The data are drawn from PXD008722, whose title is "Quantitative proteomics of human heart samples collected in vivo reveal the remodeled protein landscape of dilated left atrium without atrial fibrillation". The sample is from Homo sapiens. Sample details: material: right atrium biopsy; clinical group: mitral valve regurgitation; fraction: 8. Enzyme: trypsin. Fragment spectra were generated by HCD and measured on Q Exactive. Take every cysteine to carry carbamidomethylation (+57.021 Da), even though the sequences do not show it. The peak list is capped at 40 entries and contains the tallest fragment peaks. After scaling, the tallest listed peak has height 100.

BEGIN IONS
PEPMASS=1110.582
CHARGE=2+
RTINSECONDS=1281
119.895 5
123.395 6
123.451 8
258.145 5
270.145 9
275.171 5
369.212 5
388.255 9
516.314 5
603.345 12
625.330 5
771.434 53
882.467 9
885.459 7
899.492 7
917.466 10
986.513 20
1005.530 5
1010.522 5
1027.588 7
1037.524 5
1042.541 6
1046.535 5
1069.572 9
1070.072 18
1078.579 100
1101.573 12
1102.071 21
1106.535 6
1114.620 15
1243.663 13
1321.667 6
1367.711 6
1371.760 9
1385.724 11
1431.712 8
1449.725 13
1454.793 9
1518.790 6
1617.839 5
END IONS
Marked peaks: 258.145 -> y2-NH3, 270.145 -> b3-H2O, 275.171 -> y2, 369.212 -> b4-H2O, 388.255 -> y3, 516.314 -> y4, 603.345 -> y5, 625.330 -> PASQLQ internal, 771.434 -> y7, 882.467 -> y8-NH3, 899.492 -> y8, 917.466 -> y16 2+, 1010.522 -> y18 2+, 1027.588 -> y9, 1037.524 -> b19 2+, 1042.541 -> b10-CH4SO, 1078.579 -> prec-CH4SO 2+, 1101.573 -> prec-H2O 2+, 1102.071 -> prec-NH3 2+, 1106.535 -> b10, 1114.620 -> y10, 1243.663 -> y11, 1321.667 -> b12, 1371.760 -> y12, 1385.724 -> b13-CH4SO, 1431.712 -> b13-H2O, 1449.725 -> b13, 1454.793 -> y13-CH4SO, 1518.790 -> y13
Potential peptides: {"ISSVSEVM[Oxidation]KESKQPASQLQK": "confident"}
Mods: oxidation on M8
Formula: C93H162N26O34S
Bond coverage: 14 of 19
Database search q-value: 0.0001
Protein match: MICOS complex subunit MIC60 (IMMT, Q16891)